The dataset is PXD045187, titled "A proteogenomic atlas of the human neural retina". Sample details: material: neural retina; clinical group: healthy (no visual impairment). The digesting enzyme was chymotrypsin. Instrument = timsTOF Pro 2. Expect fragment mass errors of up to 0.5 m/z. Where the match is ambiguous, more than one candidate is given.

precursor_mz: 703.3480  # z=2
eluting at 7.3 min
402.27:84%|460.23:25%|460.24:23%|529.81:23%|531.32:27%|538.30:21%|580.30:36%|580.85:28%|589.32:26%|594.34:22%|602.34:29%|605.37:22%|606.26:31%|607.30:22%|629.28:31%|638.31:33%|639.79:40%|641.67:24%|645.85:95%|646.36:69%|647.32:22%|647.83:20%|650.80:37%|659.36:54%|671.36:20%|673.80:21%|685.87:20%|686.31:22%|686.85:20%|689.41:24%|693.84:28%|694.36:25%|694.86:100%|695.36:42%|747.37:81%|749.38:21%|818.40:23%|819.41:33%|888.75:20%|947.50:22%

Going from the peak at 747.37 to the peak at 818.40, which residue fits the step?
Gap 71.03: alanine (A), residue mass 71.04.

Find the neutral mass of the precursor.
Neutral mass = 2 × (m/z − 1.00728) = 1404.681 Da.

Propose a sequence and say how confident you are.
DSKEKASEERNL 99%

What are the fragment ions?
mz,ion
402.27,y3
460.23,b4
531.32,y4
538.30,y9^2+
580.85,b10^2+
602.34,y10^2+
645.85,y11^2+
659.36,b6
694.36,parent-H2O^2+
747.37,y6
818.40,y7